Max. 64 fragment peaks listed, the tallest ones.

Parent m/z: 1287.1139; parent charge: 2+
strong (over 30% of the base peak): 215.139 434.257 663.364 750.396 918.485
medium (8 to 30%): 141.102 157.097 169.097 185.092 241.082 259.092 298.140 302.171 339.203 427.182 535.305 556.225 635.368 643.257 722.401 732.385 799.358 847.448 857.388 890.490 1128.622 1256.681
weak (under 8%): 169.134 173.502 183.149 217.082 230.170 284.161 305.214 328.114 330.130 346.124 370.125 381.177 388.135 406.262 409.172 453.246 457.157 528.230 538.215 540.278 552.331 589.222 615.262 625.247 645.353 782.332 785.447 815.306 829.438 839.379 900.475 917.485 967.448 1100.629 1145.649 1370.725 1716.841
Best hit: [+304.2071]-ETQSPAPLQNSSGDPAEEESPV
Confidence in the match: 99%
PTMs: a TMTpro tag on the N-terminus
Theoretical neutral mass: 2572.2101 Da
Mass error: +1.2 ppm
Bond coverage: 12 of 21
From protein: Monocarboxylate transporter 1 (Slc16a1, P53987)
Stretches of unproven order: P7-L8, S11-D14, P15-E19, P21-V22
Interpreted peaks:
int PA-CO 141.102
int SP-CO 157.097
int PA 169.097
int SP 185.092
y2 215.139
int ES 217.082
int EE-H2O 241.082
int EE 259.092
y3-H2O 284.161
int PAE 298.140
y3 302.171
tag ion 305.214
int EES-H2O 328.114
int AEE 330.130
int PLQ 339.203
int EES 346.124
int EEE-H2O 370.125
int EEE 388.135
a1 406.262
int PAEE 427.182
b1 434.257
int PLQN 453.246
b2 535.305
int PLQNS 540.278
int PAEEE 556.225
a3 635.368
int PAEEES 643.257
b3-H2O 645.353
b3 663.364
a4 722.401
b4-H2O 732.385
b4 750.396
b5-H2O 829.438
y8-H2O 839.379
b5 847.448
y8 857.388
a6 890.490
b6-H2O 900.475
b6 918.485
a8 1100.629
b8 1128.622
b9 1256.681
b10 1370.725
b14 1716.841

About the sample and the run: Sample from Rattus norvegicus. Conditions of this sample: material: whole brain. Proteolysis was carried out with trypsin. For these measurements the instrument was Orbitrap Fusion and fragmentation was done by HCD.